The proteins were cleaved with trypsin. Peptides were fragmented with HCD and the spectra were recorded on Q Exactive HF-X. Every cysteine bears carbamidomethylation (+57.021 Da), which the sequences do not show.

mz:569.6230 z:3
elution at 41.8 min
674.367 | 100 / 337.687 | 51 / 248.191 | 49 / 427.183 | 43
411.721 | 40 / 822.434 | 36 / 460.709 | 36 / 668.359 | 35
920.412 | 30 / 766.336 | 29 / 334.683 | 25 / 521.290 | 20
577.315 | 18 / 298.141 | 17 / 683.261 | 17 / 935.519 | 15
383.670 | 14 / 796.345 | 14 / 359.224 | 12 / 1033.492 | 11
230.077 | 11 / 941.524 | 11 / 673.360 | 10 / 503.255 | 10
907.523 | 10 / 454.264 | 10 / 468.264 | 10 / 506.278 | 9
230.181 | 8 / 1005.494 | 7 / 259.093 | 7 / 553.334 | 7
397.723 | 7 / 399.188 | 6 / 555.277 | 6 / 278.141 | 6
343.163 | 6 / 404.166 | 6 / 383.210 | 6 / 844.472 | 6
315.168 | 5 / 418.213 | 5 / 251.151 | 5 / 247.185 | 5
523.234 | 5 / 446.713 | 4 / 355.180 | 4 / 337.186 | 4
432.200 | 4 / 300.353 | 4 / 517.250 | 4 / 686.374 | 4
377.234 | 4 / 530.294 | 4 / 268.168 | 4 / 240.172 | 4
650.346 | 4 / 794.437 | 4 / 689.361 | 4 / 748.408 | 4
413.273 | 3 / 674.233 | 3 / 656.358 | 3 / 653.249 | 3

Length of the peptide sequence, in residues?
It contains 15 residues.

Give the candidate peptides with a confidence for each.
1. IHR[+6.0201]AS[+79.9663]DPGLPAEEPK[+4.0251] (prob. 0.99)

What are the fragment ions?
674.367 is y6 | 337.687 is y6++ | 248.191 is y2 | 427.183 is internal-PAEE | 411.721 is b8-H3PO4++ | 822.434 is b8-H3PO4 | 460.709 is b8++ | 668.359 is b6-H3PO4 | 920.412 is b8 | 766.336 is b6 | 334.683 is b6-H3PO4++ | 577.315 is y5 | 298.141 is internal-PAE | 935.519 is b9-H3PO4 | 383.670 is b6++ | 359.224 is y3-H2O | 1033.492 is b9 | 941.524 is y9 | 468.264 is b9-H3PO4++ | 506.278 is y4 | 230.181 is y2-H2O | 1005.494 is a9 | 259.093 is internal-EE | 553.334 is b5-H3PO4 | 383.210 is b7-H3PO4++ | 844.472 is y8 | 251.151 is b2 | 432.200 is b7++ | 517.250 is b9++ | 377.234 is y3 | 268.168 is internal-PGL | 748.408 is y14-H3PO4++ | 413.273 is b3 | 656.358 is y6-H2O

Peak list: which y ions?
y2, y3, y4, y5, y6, y8 and y9.